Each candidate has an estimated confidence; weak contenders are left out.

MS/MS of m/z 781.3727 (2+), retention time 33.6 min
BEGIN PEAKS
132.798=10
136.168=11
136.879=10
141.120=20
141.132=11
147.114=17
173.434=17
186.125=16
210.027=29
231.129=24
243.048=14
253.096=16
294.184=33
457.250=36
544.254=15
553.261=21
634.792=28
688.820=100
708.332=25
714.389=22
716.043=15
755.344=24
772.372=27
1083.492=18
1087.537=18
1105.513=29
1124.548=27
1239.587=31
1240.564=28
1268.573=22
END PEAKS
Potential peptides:
* GKHDGSHEGTVYFK	99%
Formula: C69H100N20O22; Bonds covered: 7 of 13; Organism: Homo sapiens
Fragment assignments:
147.114: y1
186.125: b2
253.096: internal-HD
294.184: y2
457.250: y3
544.254: b11-H2O^2
553.261: b11^2
634.792: b12^2
688.820: y12^2
708.332: b13^2
714.389: y6
772.372: precursor-H2O^2
1105.513: b11
1124.548: y10
1239.587: y11
1268.573: b12

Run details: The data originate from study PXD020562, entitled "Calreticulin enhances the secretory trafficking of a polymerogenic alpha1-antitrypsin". Organism(s): Homo sapiens. Sample conditions: strain: Huh7.5; material: hepatoma cells; treatment: transfected with eYFP-ATZ; extract: GFP-Trap pull-down of eYFP-ATZ. The protease used was trypsin. The fragmentation method was HCD.